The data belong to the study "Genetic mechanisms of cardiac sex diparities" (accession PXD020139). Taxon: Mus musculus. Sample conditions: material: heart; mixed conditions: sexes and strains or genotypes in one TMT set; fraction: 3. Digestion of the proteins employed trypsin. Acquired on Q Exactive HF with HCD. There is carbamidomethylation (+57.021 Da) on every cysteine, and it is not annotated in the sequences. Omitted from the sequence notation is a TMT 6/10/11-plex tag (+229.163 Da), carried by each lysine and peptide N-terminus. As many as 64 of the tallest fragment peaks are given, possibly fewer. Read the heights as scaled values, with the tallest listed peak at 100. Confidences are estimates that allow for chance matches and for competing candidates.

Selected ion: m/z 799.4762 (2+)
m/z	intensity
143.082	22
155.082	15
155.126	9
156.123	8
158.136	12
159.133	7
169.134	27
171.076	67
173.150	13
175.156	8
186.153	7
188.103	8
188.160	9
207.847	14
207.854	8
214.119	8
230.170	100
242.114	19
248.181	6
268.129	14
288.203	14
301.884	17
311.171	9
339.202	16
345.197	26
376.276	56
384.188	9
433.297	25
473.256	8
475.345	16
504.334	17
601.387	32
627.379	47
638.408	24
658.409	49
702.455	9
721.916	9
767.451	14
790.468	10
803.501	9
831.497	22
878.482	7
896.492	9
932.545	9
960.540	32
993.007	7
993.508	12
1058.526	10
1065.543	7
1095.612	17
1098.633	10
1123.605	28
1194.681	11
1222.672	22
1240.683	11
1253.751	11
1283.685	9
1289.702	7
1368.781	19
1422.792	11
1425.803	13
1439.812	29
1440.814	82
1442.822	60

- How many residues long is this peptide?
  7 residues in total.

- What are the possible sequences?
  DKEEYVK
Probability: 0.99
Alternatives: none

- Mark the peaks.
  * 230.170 = tag ion
* 376.276 = y1+
* 627.379 = y6++
* 960.540 = b4+
* 1123.605 = b5+
* 345.197 = b1+
* 638.408 = y3+
* 831.497 = b3+
* 1222.672 = b6+
* 1095.612 = a5+
* 475.345 = y2+
* 767.451 = y4+
* 1253.751 = y6+
* 1194.681 = a6+
* 790.468 = precursor-H2O++
* 803.501 = a3+
* 932.545 = a4+
* 702.455 = b2+
* 896.492 = y5+
* 878.482 = y5-H2O+

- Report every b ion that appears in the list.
  b1, b2, b3, b4, b5 and b6.